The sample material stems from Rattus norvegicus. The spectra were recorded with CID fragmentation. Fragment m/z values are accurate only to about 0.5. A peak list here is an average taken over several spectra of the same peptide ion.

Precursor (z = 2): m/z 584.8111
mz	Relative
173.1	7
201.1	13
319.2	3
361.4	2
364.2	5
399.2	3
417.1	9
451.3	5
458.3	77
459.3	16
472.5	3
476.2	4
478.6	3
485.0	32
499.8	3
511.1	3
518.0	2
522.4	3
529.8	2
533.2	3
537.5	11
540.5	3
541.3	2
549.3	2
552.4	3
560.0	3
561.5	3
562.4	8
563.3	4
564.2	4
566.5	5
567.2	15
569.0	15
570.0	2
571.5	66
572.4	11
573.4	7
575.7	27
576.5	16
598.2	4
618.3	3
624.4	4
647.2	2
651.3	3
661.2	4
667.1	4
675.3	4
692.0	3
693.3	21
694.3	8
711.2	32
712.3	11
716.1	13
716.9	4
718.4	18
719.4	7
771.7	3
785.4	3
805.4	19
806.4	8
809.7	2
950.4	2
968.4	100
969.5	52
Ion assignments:
m/z 458.3: y3
m/z 571.5: y4
m/z 718.4: y5
m/z 805.4: y6
m/z 968.4: y7
m/z 485.0: y7++
m/z 201.1: b2
m/z 364.2: b3
m/z 451.3: b4
m/z 598.2: b5
m/z 711.2: b6
m/z 950.4: y7-H2O
m/z 693.3: b6-H2O
m/z 173.1: a2
m/z 575.7: precursor-H2O++
m/z 459.3: y3 M+1
m/z 572.4: y4 M+1
m/z 694.3: b6-H2O M+1
m/z 712.3: b6 M+1
m/z 719.4: y5 M+1
m/z 806.4: y6 M+1
m/z 969.5: y7 M+1
Ranking:
* TVYSFLPWR (99%)
Formula: C58H81N13O13
Intensity explained: 73%
Residues whose order the peaks leave open: T1-V2, P7-R9